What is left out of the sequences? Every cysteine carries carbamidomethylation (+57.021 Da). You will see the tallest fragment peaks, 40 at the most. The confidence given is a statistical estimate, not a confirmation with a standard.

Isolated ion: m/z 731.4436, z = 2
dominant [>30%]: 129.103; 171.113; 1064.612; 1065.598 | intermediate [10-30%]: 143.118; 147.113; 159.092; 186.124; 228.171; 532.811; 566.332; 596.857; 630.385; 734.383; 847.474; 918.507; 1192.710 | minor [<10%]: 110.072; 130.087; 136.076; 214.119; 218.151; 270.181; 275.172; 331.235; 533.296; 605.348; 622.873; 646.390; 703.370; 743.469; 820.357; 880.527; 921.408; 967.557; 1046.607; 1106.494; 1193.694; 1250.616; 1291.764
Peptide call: AVVKPSHLGLELAK
How sure: 99%
Close rivals: -
Mass error: +0.8 ppm
Intensity explained: 72%
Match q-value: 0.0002
Protein's organism: Segatella baroniae
Order not shown by the fragments: A1-V2, G9-E11
Fragment annotation: 147.113: y1; 218.151: y2; 331.235: y3; 630.385: y6; 743.469: y7; 880.527: y8; 967.557: y9; 1064.612: y10; 532.811: y10++; 1192.710: y11; 596.857: y11++; 646.390: y12++; 171.113: b2; 270.181: b3; 566.332: b11++; 622.873: b12++; 129.103: y1-H2O; 130.087: y1-NH3; 1046.607: y10-H2O; 143.118: a2; 228.171: internal VK; 110.072: immonium H

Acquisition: Taxon: Segatella baroniae B14. Sample conditions: strain: B14; material: cells; medium: M2-B. The digestion used trypsin. Which instrument and fragmentation? Q Exactive HF and HCD.